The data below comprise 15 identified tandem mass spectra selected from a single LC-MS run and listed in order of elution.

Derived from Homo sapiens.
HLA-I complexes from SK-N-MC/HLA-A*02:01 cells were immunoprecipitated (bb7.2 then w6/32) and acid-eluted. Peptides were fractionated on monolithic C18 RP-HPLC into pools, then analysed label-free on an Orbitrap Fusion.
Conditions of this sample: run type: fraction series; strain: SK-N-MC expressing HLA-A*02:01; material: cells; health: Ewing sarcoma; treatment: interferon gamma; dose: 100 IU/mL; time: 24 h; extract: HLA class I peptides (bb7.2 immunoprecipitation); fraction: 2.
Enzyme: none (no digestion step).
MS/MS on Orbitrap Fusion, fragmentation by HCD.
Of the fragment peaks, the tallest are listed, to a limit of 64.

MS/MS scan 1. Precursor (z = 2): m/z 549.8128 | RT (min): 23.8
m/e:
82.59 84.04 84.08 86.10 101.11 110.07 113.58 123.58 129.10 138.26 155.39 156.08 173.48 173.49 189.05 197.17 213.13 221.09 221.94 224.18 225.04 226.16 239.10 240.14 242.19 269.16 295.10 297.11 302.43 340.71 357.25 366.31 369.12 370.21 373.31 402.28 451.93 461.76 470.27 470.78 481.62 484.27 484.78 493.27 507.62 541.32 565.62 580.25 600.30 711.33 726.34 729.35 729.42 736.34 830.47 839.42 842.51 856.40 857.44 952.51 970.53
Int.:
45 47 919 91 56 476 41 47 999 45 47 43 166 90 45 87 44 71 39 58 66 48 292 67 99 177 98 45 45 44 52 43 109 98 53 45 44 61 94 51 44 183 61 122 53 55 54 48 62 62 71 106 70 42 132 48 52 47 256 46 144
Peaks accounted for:
269.16  y2 +HL
370.21  y3 +T
600.30  y5 +TE
729.35  y6 +E
857.44  y7 +K
970.53  y8 +L
242.19  b2 +KL
729.42  b6
830.47  b7 +T
484.27  b8(2+) +H
711.33  y6-H2O
952.51  y8-H2O
224.18  b2-H2O
101.11  a1
84.04  immonium E-H2O
84.08  immonium K-NH3
86.10  immonium L/I
110.07  immonium H
Top candidate: KLKETETHL
Certainty: 0.99
Close rivals: n/a

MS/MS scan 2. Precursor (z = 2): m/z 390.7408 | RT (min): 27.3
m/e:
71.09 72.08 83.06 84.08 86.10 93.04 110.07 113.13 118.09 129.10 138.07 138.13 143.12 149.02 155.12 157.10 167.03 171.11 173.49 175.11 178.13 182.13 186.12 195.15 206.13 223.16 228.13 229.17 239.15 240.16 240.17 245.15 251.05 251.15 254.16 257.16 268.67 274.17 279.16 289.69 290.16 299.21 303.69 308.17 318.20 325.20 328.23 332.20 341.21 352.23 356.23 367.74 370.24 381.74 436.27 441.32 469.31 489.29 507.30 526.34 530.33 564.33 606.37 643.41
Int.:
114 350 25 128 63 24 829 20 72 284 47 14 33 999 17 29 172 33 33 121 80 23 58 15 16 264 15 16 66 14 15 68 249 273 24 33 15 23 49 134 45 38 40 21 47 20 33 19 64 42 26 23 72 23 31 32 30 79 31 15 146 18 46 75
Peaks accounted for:
118.09  y1 +V
175.11  y2 +G
274.17  y3 +V
530.33  y6 +GKA
643.41  y7 +L
251.15  b2 +HL
308.17  b3 +G
436.27  b4 +K
507.30  b5 +A
254.16  b5(2+)
606.37  b6 +V
303.69  b6(2+)
332.20  b7(2+) +G
157.10  y2-H2O
290.16  b3-H2O
489.29  b5-H2O
245.15  b5-H2O(2+)
223.16  a2
381.74  precursor-H2O(2+)
143.12  int LG-CO
171.11  int LG
186.12  int GK
228.13  int AVG
257.16  int GKA
299.21  int LGK
356.23  int GKAV
370.24  int LGKA
72.08  immonium V
84.08  immonium K-NH3
86.10  immonium L/I
110.07  immonium H
Top candidate: HLGKAVGV
Certainty: 0.99
Close rivals: n/a

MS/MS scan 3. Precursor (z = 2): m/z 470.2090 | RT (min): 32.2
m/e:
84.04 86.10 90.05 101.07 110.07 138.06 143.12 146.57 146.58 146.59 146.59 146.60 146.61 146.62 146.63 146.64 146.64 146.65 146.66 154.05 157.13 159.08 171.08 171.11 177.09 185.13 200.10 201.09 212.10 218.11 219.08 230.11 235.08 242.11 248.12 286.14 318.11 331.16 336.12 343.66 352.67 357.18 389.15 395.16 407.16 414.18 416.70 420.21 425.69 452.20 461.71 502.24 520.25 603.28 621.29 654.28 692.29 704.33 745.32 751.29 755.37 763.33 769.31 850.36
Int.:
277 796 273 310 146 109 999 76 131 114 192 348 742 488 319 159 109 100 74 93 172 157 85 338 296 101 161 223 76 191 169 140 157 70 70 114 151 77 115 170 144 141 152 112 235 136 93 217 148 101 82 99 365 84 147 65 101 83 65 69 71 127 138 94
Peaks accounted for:
90.05  y1 +A
177.09  y2 +S
248.12  y3 +A
395.16  y4 +M[+15.9949]
654.28  y7 +STA
769.31  y8 +D
171.11  b2 +GL
286.14  b3 +D
692.29  b7
763.33  b8 +A
850.36  b9 +S
159.08  y2-H2O
230.11  y3-H2O
331.16  y4-CH4SO
751.29  y8-H2O
745.32  b8-H2O
143.12  a2
86.10  immonium L/I
Top candidate: GLDSTAM[+15.9949]ASA
Certainty: 0.99
Close rivals: n/a
Probably mixed in: SM[+15.9949]TAITTQA (2+, m/z 470.23): y2 218.11, b2 235.08, b3 336.12, b4 407.16, y4 420.21, b5 520.25, b6 621.29

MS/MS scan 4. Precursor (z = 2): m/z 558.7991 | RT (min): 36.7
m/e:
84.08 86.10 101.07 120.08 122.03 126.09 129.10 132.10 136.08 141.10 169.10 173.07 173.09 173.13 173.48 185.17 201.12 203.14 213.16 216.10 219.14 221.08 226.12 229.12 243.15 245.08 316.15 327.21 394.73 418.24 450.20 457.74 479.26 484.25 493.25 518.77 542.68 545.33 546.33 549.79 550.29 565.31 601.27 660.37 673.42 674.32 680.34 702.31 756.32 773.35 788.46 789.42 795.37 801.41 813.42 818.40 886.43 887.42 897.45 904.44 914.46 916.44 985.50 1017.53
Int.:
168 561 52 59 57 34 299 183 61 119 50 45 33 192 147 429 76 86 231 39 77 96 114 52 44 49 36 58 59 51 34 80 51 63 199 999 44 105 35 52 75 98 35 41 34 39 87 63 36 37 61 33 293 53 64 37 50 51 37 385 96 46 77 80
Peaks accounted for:
132.10  y1 +L
203.14  y2 +A
546.33  y5 +KNT
660.37  y6 +N
789.42  y7 +E
904.44  y8 +D
1017.53  y9 +L
213.16  b2 +VL
813.42  b7
914.46  b8 +T
457.74  b8(2+)
985.50  b9 +A
493.25  b9(2+)
886.43  y8-H2O
887.42  y8-NH3
484.25  b9-H2O(2+)
185.17  a2
549.79  precursor-H2O(2+)
550.29  precursor-NH3(2+)
173.09  int TA
201.12  int LD-CO
216.10  int NT
229.12  int LD
243.15  int NK
245.08  int DE
84.08  immonium K-NH3
86.10  immonium L/I
Top candidate: VLDENKNTAL
Certainty: 0.99
Close rivals: n/a

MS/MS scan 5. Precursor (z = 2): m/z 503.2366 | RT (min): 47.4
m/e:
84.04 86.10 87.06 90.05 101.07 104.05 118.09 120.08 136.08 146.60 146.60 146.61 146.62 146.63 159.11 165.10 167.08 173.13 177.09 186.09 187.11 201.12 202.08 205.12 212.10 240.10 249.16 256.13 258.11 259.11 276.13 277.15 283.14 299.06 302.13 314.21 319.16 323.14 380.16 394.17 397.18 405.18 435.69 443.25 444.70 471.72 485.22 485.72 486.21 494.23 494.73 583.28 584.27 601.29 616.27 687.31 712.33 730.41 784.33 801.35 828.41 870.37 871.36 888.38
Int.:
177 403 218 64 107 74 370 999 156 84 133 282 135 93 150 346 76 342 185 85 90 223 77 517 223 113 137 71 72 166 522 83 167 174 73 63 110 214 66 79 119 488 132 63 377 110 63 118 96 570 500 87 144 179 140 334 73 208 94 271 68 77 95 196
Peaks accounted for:
118.09  y1 +V
205.12  y2 +S
319.16  y3 +N
601.29  y6 +PNA
276.13  b2 +FQ
405.18  b3 +E
616.27  b5 +PN
687.31  b6 +A
801.35  b7 +N
888.38  b8 +S
187.11  y2-H2O
302.13  y3-NH3
583.28  y6-H2O
584.27  y6-NH3
712.33  y7-H2O
259.11  b2-NH3
784.33  b7-NH3
870.37  b8-H2O
871.36  b8-NH3
494.23  precursor-H2O(2+)
494.73  precursor-NH3(2+)
186.09  int NA
202.08  int NS
212.10  int PN
240.10  int QE-H2O
258.11  int QE
283.14  int PNA
397.18  int PNAN
84.04  immonium E-H2O
87.06  immonium N
101.07  immonium Q
120.08  immonium F
Top candidate: FQEPNANSV
Certainty: 0.99
Close rivals: n/a

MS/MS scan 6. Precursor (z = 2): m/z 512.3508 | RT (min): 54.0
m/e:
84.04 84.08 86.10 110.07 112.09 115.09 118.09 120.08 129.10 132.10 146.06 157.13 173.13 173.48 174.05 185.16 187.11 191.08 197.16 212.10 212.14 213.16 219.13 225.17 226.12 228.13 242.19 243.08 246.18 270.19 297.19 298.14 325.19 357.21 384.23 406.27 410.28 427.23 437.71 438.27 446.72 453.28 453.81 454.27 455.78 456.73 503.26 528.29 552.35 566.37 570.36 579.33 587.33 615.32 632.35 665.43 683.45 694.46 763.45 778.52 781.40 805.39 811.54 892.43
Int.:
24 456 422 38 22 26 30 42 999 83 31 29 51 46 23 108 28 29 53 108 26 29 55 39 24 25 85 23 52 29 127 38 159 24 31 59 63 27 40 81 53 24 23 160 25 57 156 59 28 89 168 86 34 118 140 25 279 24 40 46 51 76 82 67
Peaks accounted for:
118.09  y1 +V
246.18  y2 +K
683.45  y7
811.54  y8 +K
406.27  y8(2+)
213.16  b2 +VL
552.35  b6
665.43  b7 +L
778.52  b8 +L
453.81  b9(2+) +K
185.16  a2
212.10  int PGG
228.13  int GGL
325.19  int PGGL
438.27  int PGGLL
566.37  int PGGLLK
84.08  immonium K-NH3
86.10  immonium L/I
Top candidate: VLKPGGLLKV
Certainty: 0.99
Close rivals: n/a

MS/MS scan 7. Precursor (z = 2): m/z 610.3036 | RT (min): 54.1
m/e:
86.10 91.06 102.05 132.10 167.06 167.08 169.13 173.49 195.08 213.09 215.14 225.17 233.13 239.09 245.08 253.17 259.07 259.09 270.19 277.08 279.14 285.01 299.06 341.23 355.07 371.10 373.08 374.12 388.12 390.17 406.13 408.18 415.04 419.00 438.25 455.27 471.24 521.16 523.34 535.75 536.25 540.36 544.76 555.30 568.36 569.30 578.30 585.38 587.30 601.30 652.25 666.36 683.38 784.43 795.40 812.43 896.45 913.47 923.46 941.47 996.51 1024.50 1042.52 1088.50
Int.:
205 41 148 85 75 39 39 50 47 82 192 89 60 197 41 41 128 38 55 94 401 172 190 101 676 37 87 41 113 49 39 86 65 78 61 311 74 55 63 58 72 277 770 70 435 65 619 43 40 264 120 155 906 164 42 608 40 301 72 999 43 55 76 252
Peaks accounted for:
132.10  y1 +L
279.14  y2 +M[+15.9949]
408.18  y3 +E
652.25  y5 +DE
270.19  b2 +RL
341.23  b3 +A
455.27  b4 +N
568.36  b5 +I
683.38  b6 +D
812.43  b7 +E
941.47  b8 +E
471.24  b8(2+)
1088.50  b9 +M[+15.9949]
544.76  b9(2+)
215.14  y2-CH4SO
390.17  y3-H2O
253.17  b2-NH3
438.25  b4-NH3
666.36  b6-NH3
795.40  b7-NH3
923.46  b8-H2O
1024.50  b9-CH4SO
535.75  b9-H2O(2+)
536.25  b9-NH3(2+)
540.36  a5
784.43  a7
913.47  a8
578.30  precursor-CH4SO(2+)
601.30  precursor-H2O(2+)
245.08  int DE
259.07  int EM[+15.9949]-H2O
259.09  int EE
277.08  int EM[+15.9949]
374.12  int DEE
388.12  int EEM[+15.9949]-H2O
406.13  int EEM[+15.9949]
521.16  int DEEM[+15.9949]
86.10  immonium L/I
102.05  immonium E
Top candidate: RLANIDEEM[+15.9949]L
Certainty: 0.99
Close rivals: n/a

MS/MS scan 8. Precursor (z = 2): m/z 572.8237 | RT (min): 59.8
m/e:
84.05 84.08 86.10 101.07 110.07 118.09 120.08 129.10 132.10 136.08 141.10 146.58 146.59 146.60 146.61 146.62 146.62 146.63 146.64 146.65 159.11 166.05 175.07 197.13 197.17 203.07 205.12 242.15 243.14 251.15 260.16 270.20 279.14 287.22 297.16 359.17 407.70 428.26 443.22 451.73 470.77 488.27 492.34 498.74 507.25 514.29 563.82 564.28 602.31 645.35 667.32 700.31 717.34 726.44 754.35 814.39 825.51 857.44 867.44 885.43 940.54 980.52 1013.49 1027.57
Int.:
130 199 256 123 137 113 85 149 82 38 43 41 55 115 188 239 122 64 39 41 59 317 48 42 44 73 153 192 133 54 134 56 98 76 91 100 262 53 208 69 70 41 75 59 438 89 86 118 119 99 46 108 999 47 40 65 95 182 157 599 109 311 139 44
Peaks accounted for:
118.09  y1 +V
205.12  y2 +S
492.34  b4
726.44  b6 +SF
825.51  b7 +V
940.54  b8 +D
470.77  b8(2+)
1027.57  b9 +S
514.29  b9(2+)
563.82  precursor-H2O(2+)
84.08  immonium K-NH3
86.10  immonium L/I
110.07  immonium H
120.08  immonium F
Top candidate: KLLHSFVDSV
Certainty: 0.99
Close rivals: n/a

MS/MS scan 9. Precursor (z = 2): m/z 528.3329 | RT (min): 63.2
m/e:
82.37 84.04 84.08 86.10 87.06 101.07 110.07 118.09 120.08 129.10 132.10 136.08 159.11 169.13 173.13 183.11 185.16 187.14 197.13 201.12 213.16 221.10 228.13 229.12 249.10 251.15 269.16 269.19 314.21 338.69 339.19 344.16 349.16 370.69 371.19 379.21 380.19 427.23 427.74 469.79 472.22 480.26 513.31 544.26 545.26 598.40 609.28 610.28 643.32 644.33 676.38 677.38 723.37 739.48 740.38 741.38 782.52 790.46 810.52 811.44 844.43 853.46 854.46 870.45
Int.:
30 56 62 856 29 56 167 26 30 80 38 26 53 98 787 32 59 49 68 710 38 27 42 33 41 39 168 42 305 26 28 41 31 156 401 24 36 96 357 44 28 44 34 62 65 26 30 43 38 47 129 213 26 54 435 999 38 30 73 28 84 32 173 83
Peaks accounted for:
118.09  y1 +V
513.31  b4
739.48  b6 +IL
810.52  b7 +A
469.79  b8(2+) +Q
228.13  y2-H2O
229.12  y2-NH3
782.52  a7
84.04  immonium Q-NH3
84.08  immonium K-NH3
86.10  immonium L/I
101.07  immonium Q
Top candidate: KIRDILAQV
Certainty: 0.90
Close rivals: n/a
Probably mixed in: SLLPVM[+15.9949]QHL (2+, m/z 527.29): y1 132.10, b2 201.12, y2 269.16, b3 314.21, y4 544.26, y5 643.32, y6 740.38, y7 853.46

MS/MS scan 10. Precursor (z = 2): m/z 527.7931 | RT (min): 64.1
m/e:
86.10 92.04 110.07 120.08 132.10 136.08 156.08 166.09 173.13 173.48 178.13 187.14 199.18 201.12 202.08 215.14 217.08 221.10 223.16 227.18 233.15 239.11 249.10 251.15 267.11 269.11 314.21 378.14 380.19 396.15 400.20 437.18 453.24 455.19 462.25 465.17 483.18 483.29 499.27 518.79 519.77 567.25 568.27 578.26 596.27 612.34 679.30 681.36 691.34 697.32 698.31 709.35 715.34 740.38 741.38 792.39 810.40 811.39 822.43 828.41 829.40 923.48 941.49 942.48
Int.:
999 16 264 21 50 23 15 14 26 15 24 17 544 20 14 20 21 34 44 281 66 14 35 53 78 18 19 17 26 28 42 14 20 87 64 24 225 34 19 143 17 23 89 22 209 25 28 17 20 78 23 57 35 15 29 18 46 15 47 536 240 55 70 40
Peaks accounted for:
132.10  y1 +L
233.15  y2 +T
483.29  y4 +HI
612.34  y5 +E
741.38  y6 +E
828.41  y7 +S
941.49  y8 +L
227.18  b2 +LL
314.21  b3 +S
709.35  b6 +EEH
822.43  b7 +I
923.48  b8 +T
462.25  b8(2+)
215.14  y2-H2O
810.40  y7-H2O
691.34  b6-H2O
453.24  b8-H2O(2+)
199.18  a2
681.36  a6
518.79  precursor-H2O(2+)
173.13  int LS-CO
201.12  int LS
217.08  int SE
223.16  int HI-CO
239.11  int EH-CO
249.10  int EH-H2O
251.15  int HI
267.11  int EH
378.14  int EEH-H2O
380.19  int EHI
396.15  int EEH
483.18  int SEEH
86.10  immonium L/I
110.07  immonium H
Top candidate: LLSEEHITL
Certainty: 0.99
Close rivals: n/a

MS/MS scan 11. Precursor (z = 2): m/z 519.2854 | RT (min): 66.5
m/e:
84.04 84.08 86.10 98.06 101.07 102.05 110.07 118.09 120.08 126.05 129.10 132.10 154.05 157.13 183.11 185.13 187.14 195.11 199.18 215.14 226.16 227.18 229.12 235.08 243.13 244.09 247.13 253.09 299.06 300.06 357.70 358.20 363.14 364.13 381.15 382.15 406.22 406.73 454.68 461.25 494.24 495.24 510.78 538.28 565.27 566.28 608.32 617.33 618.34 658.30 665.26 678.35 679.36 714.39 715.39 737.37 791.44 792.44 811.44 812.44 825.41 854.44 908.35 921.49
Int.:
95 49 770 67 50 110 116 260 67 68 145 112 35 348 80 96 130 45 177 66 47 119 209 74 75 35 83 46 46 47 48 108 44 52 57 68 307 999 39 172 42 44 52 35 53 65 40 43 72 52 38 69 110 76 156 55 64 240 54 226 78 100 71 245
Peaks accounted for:
118.09  y1 +V
247.13  y2 +E
185.13  b2 +AI
565.27  b5 +QDH
678.35  b6 +L
791.44  b7 +L
229.12  y2-H2O
157.13  a2
381.15  int QDH
494.24  int IQDH
84.04  immonium E-H2O
86.10  immonium L/I
101.07  immonium Q
102.05  immonium E
110.07  immonium H
Top candidate: AIQDHLLEV
Certainty: 0.98
Close rivals: n/a
Probably mixed in: SM[+15.9949]FPGENEL (2+, m/z 520.22): y1 132.10, b2 235.08, b3 382.15, y6 658.30, b6 665.26, b8 908.35

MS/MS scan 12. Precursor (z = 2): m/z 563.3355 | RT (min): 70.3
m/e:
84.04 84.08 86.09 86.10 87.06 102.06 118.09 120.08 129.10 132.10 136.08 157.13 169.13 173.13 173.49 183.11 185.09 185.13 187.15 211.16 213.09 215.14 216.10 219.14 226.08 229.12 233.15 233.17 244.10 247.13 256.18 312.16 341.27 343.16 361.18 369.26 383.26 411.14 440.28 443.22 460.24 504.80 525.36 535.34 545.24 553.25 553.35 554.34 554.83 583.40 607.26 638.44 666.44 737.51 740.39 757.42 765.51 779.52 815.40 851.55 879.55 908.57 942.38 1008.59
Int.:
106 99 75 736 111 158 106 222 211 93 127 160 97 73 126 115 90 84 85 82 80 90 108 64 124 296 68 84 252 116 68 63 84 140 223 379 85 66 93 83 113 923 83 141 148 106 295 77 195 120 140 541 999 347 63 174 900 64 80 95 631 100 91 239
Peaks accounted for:
118.09  y1 +V
247.13  y2 +E
361.18  y3 +N
460.24  y4 +V
757.42  y7 +PSI
256.18  b2 +RV
369.26  b3 +L
553.35  b5 +PS
666.44  b6 +I
765.51  b7 +V
383.26  b7(2+)
879.55  b8 +N
440.28  b8(2+)
1008.59  b9 +E
504.80  b9(2+)
229.12  y2-H2O
343.16  y3-H2O
443.22  y4-NH3
740.39  y7-NH3
535.34  b5-H2O
341.27  a3
525.36  a5
638.44  a6
737.51  a7
851.55  a8
554.34  precursor-H2O(2+)
185.09  int PS
216.10  int NE-CO
226.08  int NE-H2O
244.10  int NE
84.04  immonium E-H2O
86.10  immonium L/I
87.06  immonium N
102.06  immonium E
Top candidate: RVLPSIVNEV
Certainty: 0.99
Close rivals: n/a

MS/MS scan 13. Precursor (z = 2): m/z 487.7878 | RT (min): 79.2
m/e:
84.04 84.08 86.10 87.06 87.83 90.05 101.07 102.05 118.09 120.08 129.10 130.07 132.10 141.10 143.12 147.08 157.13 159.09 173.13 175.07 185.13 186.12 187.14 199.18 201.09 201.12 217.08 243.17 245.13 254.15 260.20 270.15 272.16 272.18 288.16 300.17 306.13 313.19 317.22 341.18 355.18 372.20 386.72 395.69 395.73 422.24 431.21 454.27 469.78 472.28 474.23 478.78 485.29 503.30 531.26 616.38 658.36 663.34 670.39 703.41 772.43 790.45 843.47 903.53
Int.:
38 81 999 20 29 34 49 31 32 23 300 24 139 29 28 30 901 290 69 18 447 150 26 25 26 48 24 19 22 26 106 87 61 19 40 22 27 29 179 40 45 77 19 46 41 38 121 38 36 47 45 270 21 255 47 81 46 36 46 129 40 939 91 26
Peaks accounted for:
132.10  y1 +L
260.20  y2 +K
317.22  y3 +G
503.30  y4 +W
616.38  y5 +L
703.41  y6 +S
790.45  y7 +S
395.73  y7(2+)
903.53  y8 +L
185.13  b2 +AL
272.16  b3 +S
472.28  b5 +SL
658.36  b6 +W
843.47  b8 +GK
422.24  b8(2+)
243.17  y2-NH3
485.29  y4-H2O
772.43  y7-H2O
386.72  y7-H2O(2+)
254.15  b3-H2O
341.18  b4-H2O
454.27  b5-H2O
157.13  a2
478.78  precursor-H2O(2+)
147.08  int SS-CO
173.13  int LS-CO
175.07  int SS
186.12  int GK
201.12  int LS
270.15  int LSS-H2O
272.18  int LW-CO
288.16  int LSS
300.17  int LW
372.20  int WGK
474.23  int SSLW
84.08  immonium K-NH3
86.10  immonium L/I
159.09  immonium W
Top candidate: ALSSLWGKL
Certainty: 0.99
Close rivals: n/a

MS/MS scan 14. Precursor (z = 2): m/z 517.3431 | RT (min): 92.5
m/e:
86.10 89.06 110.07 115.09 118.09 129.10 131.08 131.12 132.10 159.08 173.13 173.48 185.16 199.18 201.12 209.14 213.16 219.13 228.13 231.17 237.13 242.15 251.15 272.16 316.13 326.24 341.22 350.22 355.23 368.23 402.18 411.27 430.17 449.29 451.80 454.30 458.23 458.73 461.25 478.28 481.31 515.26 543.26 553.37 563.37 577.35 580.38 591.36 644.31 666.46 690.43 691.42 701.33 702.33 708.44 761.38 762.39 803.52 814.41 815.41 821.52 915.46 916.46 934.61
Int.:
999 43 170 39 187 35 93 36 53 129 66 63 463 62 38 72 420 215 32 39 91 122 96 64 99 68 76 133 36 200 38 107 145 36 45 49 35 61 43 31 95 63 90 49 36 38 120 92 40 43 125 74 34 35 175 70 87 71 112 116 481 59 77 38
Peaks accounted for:
132.10  y1 +L
231.17  y2 +V
368.23  y3 +H
481.31  y4 +L
580.38  y5 +V
708.44  y6 +Q
821.52  y7 +L
411.27  y7(2+)
934.61  y8 +L
213.16  b2 +VL
326.24  b3 +L
454.30  b4 +Q
553.37  b5 +V
666.46  b6 +L
803.52  b7 +H
451.80  b8(2+) +V
350.22  y3-H2O
185.16  a2
209.14  int HV-CO
228.13  int QV
237.13  int HV
242.15  int LQ
251.15  int LH
341.22  int LQV
355.23  int LLQ
449.29  int VLHV
478.28  int QVLH
86.10  immonium L/I
110.07  immonium H
Top candidate: VLLQVLHVL
Certainty: 0.99
Close rivals: n/a

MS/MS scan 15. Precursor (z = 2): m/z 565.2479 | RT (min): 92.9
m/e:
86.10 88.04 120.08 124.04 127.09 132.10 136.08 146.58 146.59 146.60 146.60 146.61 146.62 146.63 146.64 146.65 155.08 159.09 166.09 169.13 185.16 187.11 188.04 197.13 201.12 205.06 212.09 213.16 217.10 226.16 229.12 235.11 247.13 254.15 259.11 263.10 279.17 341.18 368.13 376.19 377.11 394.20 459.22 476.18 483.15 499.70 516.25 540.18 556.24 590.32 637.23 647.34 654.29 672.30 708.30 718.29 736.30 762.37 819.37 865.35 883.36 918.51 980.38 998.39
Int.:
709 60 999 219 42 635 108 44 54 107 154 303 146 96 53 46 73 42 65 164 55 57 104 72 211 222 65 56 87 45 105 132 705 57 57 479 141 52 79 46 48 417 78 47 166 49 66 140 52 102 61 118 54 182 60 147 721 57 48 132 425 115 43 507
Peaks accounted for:
132.10  y1 +L
247.13  y2 +D
394.20  y3 +F
590.32  y5 +PV
647.34  y6 +G
762.37  y7 +D
205.06  b2 +GM[+15.9949]
368.13  b3 +Y
483.15  b4 +D
540.18  b5 +G
637.23  b6 +P
736.30  b7 +V
883.36  b8 +F
998.39  b9 +D
229.12  y2-H2O
376.19  y3-H2O
476.18  b5-CH4SO
672.30  b7-CH4SO
718.29  b7-H2O
819.37  b8-CH4SO
865.35  b8-H2O
980.38  b9-H2O
708.30  a7
556.24  precursor-H2O(2+)
127.09  int GP-CO
155.08  int GP
169.13  int PV-CO
197.13  int PV
235.11  int FD-CO
254.15  int GPV
263.10  int FD
459.22  int PVFD
86.10  immonium L/I
88.04  immonium D
120.08  immonium F
136.08  immonium Y
Top candidate: GM[+15.9949]YDGPVFDL
Certainty: 0.99
Close rivals: n/a